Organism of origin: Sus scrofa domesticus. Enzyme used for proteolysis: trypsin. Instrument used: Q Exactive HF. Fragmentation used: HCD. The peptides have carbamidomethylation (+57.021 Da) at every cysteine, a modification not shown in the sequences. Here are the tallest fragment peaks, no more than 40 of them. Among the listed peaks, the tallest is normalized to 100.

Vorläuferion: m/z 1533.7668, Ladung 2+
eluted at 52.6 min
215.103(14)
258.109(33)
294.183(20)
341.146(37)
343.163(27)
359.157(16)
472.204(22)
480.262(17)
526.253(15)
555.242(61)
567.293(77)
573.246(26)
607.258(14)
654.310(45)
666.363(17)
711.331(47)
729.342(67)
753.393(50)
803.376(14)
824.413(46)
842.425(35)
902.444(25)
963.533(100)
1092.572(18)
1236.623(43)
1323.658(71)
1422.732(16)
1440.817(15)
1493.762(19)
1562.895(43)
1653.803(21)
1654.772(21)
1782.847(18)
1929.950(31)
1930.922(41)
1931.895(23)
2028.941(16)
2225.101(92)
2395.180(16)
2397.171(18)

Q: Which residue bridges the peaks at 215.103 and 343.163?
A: Here the gap is 128.060, a match for glutamine (Q) with its residue mass of 128.059.

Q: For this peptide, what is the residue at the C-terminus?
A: Lysine, symbol K.

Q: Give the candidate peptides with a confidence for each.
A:
* DVQETVGLPVVFECAVSGSEPISVSWFK 99%

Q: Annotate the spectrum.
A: 215.103 = b2, 258.109 = int(QE), 294.183 = y2, 341.146 = int(QET-H2O), 343.163 = b3, 359.157 = int(QET), 472.204 = b4, 480.262 = y3, 555.242 = b5-H2O, 567.293 = y4, 573.246 = b5, 654.310 = b6-H2O, 666.363 = y5, 711.331 = b7-H2O, 729.342 = b7, 753.393 = y6, 824.413 = b8-H2O, 842.425 = b8, 963.533 = y8, 1092.572 = y9, 1236.623 = y11, 1323.658 = y12, 1422.732 = y13, 1493.762 = y14, 1653.803 = y15, 1782.847 = y16, 2225.101 = y20, 2395.180 = y22

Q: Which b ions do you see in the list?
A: b2, b3, b4, b5, b7 and b8.